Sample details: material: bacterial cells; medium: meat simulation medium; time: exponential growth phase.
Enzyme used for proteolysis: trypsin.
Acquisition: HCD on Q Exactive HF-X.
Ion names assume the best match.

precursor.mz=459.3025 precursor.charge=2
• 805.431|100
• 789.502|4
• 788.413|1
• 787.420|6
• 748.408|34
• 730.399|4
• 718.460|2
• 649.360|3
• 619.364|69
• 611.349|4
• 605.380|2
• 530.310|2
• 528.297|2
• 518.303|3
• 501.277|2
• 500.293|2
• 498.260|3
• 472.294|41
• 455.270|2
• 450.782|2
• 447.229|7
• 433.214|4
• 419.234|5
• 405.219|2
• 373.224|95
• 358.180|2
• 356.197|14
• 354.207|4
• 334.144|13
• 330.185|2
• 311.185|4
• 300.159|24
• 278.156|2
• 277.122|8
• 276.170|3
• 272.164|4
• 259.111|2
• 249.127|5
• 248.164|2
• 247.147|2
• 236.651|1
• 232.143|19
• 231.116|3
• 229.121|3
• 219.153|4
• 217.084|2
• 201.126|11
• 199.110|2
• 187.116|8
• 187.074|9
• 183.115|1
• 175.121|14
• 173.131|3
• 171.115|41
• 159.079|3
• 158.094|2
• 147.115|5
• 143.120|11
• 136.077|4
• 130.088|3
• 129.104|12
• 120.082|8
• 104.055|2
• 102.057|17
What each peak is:
| m/z | ion |
|---|---|
| 147.115 | y1 |
| 278.156 | y2 |
| 605.380 | y5 |
| 718.460 | y6 |
| 789.502 | y7 |
| 129.104 | y1-H2O |
| 130.088 | y1-NH3 |
| 183.115 | b2-NH3 |
| 450.782 | precursor-NH3^2+ |
| 104.055 | immonium M |
Candidate sequences:
1. KAILTIMK [probable, 90%]
Modifications: none
Molecular formula: C42H80N10O10S
Calculated monoisotopic mass: 916.5780 Da
Cleavages seen: 5 of 7
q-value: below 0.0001
Neutral mass: 916.590 Da
Order not fixed by the main ion series: L4-I6
Likely interfering peptide: LGEFVPTR, charge 2, m/z 459.76; its peaks: b2 171.115, y1 175.121, y2 276.170, b3 300.159, y3 373.224, b4 447.229, y4 472.294, y5 619.364, y6 748.408, y7 805.431